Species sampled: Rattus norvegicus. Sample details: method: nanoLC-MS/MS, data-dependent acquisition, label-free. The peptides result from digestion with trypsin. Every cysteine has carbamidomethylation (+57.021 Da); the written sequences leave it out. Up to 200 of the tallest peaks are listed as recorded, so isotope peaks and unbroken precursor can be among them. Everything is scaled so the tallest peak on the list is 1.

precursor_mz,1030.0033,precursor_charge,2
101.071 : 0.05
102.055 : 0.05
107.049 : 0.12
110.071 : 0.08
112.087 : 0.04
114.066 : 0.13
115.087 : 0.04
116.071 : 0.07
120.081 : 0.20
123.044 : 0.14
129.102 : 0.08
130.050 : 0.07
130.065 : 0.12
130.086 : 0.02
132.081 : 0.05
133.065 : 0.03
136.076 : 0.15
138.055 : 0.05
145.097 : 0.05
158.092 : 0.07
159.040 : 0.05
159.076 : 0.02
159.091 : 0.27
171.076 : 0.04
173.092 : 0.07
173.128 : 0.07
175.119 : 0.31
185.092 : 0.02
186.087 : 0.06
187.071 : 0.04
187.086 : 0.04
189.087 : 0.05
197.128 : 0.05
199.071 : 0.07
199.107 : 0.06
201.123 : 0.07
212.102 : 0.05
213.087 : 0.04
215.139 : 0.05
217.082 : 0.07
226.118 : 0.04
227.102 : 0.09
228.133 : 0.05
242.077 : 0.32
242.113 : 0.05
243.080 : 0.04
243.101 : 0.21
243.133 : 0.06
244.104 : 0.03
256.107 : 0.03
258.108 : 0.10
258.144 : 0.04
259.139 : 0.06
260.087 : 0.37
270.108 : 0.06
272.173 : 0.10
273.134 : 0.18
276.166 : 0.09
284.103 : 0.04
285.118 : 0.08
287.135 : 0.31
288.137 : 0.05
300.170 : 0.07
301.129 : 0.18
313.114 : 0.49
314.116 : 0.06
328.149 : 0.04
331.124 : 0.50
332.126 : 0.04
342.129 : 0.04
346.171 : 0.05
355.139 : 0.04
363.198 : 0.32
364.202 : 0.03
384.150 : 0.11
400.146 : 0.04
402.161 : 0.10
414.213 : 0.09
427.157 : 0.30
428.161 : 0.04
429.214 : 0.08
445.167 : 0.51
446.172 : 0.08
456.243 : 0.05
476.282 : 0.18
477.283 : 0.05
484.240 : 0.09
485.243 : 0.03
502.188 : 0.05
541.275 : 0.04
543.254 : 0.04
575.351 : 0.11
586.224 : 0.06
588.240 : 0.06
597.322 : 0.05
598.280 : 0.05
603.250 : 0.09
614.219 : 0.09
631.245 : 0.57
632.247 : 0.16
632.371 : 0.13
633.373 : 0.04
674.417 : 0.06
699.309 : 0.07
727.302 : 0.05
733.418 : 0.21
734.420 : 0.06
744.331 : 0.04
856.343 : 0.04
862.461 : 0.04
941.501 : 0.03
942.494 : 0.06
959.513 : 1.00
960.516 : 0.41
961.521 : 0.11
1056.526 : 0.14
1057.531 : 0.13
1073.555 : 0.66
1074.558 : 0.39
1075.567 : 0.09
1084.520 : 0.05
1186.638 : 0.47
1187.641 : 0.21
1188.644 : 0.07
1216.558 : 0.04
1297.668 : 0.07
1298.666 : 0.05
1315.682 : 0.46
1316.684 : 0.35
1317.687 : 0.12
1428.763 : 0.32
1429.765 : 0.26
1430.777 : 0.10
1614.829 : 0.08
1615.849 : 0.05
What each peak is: y1 +R (175.12), y2 +T (276.17), y3 +S (363.20), y4 +I (476.28), y5 +V (575.35), y6 +G (632.37), y7 +T (733.42), y8 +E (862.46), y9 +P (959.51), y10 +N (1073.56), y11 +I (1186.64), y12 +E (1315.68), y13 +L (1428.76), b1 +[+43.0058]-D (159.04), b2 +T (260.09), b3 +A (331.12), b4 +N (445.17), b5 +W (631.25), b6 +L (744.33), y1-NH3 (158.09), y2-NH3 (259.14), y3-NH3 (346.17), y9-H2O (941.50), y9-NH3 (942.49), y10-NH3 (1056.53), y12-H2O (1297.67), b2-H2O (242.08), b3-H2O (313.11), b4-H2O (427.16), b5-NH3 (614.22), b6-NH3 (727.30), b7-NH3 (856.34), a5 (603.25), TA-CO internal (145.10), TG internal (159.08), ST-H2O internal (171.08), TA internal (173.09), IS-CO internal (173.13), AN internal (186.09), ST internal (189.09), PE-CO internal (199.11), IS internal (201.12), NP internal (212.10), LE-CO internal (215.14), PE internal (227.10), IN internal (228.13), LE internal (243.13), TGV internal (258.14), WL-CO internal (272.17), NW-CO internal (273.13), TAN internal (287.14), WL internal (300.17), NW internal (301.13), PET internal (328.15), NWL internal (414.21), WLE internal (429.21), PETGV internal (484.24), NWLE internal (543.25), PETGVI internal (597.32), imm E (102.06), imm R-NH3 (112.09), imm W (159.09), b2-H2O M+1 (243.08), TAN internal M+1 (288.14), b3-H2O M+1 (314.12), b3 M+1 (332.13), y3 M+1 (364.20), b4-H2O M+1 (428.16), b4 M+1 (446.17), y4 M+1 (477.28), PETGV internal M+1 (485.24), b5 M+1 (632.25), y6 M+1 (633.37), y7 M+1 (734.42), y9 M+1 (960.52), y9 M+2 (961.52), y10-NH3 M+1 (1057.53), y10 M+1 (1074.56), y10 M+2 (1075.57), y11 M+1 (1187.64), y11 M+2 (1188.64), y12-H2O M+1 (1298.67), y12 M+1 (1316.68), y12 M+2 (1317.69), y13 M+1 (1429.77), y13 M+2 (1430.78)
Candidates, best first:
1) [+43.0058]-DTANWLEINPETGVISTR: fairly confident
Chemical formula: C88H139N25O32
Calculated monoisotopic mass: 2058.0018 Da
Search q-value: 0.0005
Taxon: Rattus norvegicus